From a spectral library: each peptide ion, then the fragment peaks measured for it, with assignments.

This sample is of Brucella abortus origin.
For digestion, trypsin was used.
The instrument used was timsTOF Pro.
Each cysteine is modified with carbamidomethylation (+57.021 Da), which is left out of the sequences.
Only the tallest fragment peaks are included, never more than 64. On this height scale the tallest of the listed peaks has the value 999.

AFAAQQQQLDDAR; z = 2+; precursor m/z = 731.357
973.462; 999 "y8"
845.413; 720 "y7"
1464.696; 665
1177.588; 553
361.187; 499 "b4"
717.352; 451 "y6"
1304.672; 425
1101.528; 398 "b10"
290.150; 392 "b3"
476.211; 392 "y4"
246.155; 389 "y2"
476.203; 378
1461.708; 368 "p"
910.442; 361
1443.693; 340
542.764; 311 "y9-17^2"
1011.493; 302
686.319; 239
551.271; 234 "y9^2"
1172.568; 194 "y10"
219.116; 190 "b2"
652.840; 188
614.288; 175
1102.515; 164
956.443; 157 "y8-17"
538.233; 153
622.808; 149
728.341; 143 "b7-17"
1208.622; 135
400.202; 125
714.343; 124
578.273; 121 "y10-17^2"
507.275; 119
622.298; 115 "y11^2"
1207.632; 113
1174.593; 112
604.315; 103
699.339; 102 "y6-18"
746.370; 101
333.188; 100
591.303; 100
298.176; 99
569.267; 99
589.320; 98
271.142; 97 "internal AAQ"
399.197; 94 "internal AAQQ"
726.353; 92
1244.598; 92 "y11 M+1"
440.176; 91
418.207; 86 "internal FAAQ"
828.365; 84
618.308; 80
717.372; 79 "a7"
721.337; 77
613.791; 73 "y11-17^2"
1243.595; 73 "y11"
617.303; 72 "b6"
813.393; 72
361.171; 70
382.174; 69
727.368; 69
488.253; 68
745.355; 67 "b7"
239.109; 66
Confidence: very high, 99%